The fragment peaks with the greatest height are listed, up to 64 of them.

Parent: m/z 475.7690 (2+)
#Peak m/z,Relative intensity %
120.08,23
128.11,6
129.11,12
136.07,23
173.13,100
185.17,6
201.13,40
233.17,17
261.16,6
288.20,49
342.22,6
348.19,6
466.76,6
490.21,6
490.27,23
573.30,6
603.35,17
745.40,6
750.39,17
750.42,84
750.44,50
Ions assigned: 288.20 y2 +LR; 490.27 y4 +SD; 603.35 y5 +L; 750.42 y6 +F; 201.13 b2 +TV; 348.19 b3 +F; 173.13 a2; 466.76 p-H2O++; 233.17 internal FL-CO; 261.16 internal FL; 120.08 imm. F
Candidates, best first:
  TVFLSDLR (prob. 0.99)
Mods: none | Precursor mass error: +0.2 ppm | Share of listed intensity explained: 73%

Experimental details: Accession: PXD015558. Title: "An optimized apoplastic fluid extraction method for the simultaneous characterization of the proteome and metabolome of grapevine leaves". The sample under study is from Vitis vinifera. Experimental condition: material: leaf apoplastic fluid; extract: apoplastic proteins, methanol/ammonium acetate precipitated, in-gel trypsin digest. Digestion of the proteins employed trypsin. The measurements were made on TripleTOF 6600.